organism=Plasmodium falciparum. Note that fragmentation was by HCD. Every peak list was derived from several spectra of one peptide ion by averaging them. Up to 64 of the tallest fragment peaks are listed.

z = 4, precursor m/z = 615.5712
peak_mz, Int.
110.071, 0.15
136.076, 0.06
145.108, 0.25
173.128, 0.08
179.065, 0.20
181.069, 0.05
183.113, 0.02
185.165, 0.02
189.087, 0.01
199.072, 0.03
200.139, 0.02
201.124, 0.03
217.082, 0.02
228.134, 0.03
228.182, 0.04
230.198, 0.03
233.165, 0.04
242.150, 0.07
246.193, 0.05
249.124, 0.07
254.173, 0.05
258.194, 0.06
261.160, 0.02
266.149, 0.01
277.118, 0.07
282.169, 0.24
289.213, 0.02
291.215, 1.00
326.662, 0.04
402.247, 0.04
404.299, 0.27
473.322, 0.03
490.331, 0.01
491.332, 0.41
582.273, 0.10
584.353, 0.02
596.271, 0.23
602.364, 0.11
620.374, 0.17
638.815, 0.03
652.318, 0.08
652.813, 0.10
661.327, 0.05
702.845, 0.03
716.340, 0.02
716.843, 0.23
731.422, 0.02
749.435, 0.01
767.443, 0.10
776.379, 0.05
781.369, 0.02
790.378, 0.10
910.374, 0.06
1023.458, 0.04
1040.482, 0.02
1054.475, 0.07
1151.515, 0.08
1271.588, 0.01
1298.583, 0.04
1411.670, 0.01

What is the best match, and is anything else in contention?
1) [iTRAQ4plex]-HPSADLC[Carbamidomethyl]EHLQFLFESLK[iTRAQ4plex] | confident, 99%

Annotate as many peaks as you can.
110.071 = H immonium, 145.108 = whole tag, 173.128 = internal SL-CO, 183.113 = internal SL-H2O, 189.087 = internal ES-CO, 199.072 = internal ES-H2O, 201.124 = internal SL, 217.082 = internal ES, 233.165 = internal FL-CO, 242.150 = internal LQ, 249.124 = internal FE-CO, 254.173 = a1, 261.160 = internal FL, 277.118 = internal FE, 282.169 = b1, 291.215 = y1, 326.662 = b5 2+, 404.299 = y2, 473.322 = y3-H2O, 491.332 = y3, 596.271 = b9 2+, 602.364 = y4-H2O, 620.374 = y4, 652.318 = b5, 652.813 = b10 2+, 716.843 = b11 2+, 749.435 = y5-H2O, 767.443 = y5, 781.369 = b12-H2O 2+, 790.378 = b12 2+, 1054.475 = b8

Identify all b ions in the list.
b1, b5, b8, b9, b10, b11 and b12.